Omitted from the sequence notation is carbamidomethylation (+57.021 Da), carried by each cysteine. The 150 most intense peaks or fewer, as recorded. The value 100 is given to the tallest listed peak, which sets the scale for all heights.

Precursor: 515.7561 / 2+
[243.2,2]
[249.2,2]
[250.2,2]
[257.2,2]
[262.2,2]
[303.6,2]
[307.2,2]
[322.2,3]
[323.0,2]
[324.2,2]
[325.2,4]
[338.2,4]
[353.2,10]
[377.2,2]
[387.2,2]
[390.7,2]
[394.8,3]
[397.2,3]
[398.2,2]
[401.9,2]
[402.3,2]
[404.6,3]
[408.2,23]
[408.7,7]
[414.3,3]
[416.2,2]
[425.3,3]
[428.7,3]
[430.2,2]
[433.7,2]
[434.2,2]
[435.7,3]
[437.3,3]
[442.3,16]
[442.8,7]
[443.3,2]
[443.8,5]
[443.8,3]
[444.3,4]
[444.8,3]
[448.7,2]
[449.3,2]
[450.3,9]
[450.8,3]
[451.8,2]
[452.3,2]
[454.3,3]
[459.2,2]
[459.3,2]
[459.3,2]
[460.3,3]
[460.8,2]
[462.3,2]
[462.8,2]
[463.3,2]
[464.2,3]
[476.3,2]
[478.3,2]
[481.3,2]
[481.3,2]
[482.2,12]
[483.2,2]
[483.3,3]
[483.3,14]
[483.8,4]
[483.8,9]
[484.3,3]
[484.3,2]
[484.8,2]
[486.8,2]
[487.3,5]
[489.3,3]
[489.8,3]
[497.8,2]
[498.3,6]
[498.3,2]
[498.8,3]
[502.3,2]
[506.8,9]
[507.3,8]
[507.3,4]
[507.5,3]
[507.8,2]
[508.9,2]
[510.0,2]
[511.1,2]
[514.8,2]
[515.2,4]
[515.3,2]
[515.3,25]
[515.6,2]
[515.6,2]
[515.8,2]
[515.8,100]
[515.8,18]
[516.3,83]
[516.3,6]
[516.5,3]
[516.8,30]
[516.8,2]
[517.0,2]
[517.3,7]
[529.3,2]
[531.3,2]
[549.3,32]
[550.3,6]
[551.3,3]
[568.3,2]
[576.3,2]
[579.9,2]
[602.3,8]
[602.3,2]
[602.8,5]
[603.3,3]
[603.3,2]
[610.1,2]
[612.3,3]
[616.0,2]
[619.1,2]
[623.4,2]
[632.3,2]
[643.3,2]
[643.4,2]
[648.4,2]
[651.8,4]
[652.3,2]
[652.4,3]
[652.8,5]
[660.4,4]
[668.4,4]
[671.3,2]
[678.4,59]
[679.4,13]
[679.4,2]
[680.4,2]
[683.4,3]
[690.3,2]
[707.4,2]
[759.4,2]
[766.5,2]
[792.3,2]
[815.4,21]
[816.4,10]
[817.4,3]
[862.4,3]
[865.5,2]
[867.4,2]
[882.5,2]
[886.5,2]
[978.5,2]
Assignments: 322.2 = y2, 450.3 = y3, 549.3 = y4, 678.4 = y5, 815.4 = y6, 408.2 = y6^2+, 886.5 = y7, 487.3 = y8^2+, 353.2 = b4, 482.2 = b5, 865.5 = b8, 660.4 = y5-18, 464.2 = b5-18, 506.8 = precursor-18^2+, 483.2 = b5 iso1, 550.3 = y4 iso1, 679.4 = y5 iso1, 816.4 = y6 iso1
Assignment: GSAHEVQRF
Confidence: 0.99
Modified residues: none
Monoisotopic mass: 1029.4992 Da
Explained intensity: 26%
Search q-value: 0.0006
Species: Homo sapiens
Observed mass: 1029.498 Da

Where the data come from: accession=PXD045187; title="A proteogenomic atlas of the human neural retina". Organism of origin: Homo sapiens. Proteogenomic atlas of the healthy human neural retina, combining long-read RNA sequencing, whole-genome sequencing and shotgun proteomics to find novel transcript and protein isoforms. Neural retina from three donors without visual impairment was digested with several proteases to maximise coverage and searched against a custom database of predicted novel open reading frames. Digestion: chymotrypsin. Tandem mass spectra were obtained on timsTOF Pro 2. Fragments were measured at unit resolution, so match them within 0.5 m/z.